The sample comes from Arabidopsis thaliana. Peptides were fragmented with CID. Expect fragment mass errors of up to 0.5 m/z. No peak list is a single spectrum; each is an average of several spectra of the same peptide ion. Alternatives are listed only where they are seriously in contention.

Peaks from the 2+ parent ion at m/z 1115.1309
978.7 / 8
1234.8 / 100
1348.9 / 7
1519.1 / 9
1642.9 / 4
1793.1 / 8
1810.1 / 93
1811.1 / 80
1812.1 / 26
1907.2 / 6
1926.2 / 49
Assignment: [+304.2054]-N[+0.9840]GFSGNLPPSIASLAPILR, weak, 60%
Explained peaks:
| m/z | ion |
|---|---|
| 978.7 | b7-NH3 |
| 1234.8 | y12 |
| 1519.1 | y15 |
| 1642.9 | b14-H2O |
| 1793.1 | y18-NH3 |
| 1810.1 | y18 |
| 1811.1 | y18 13C |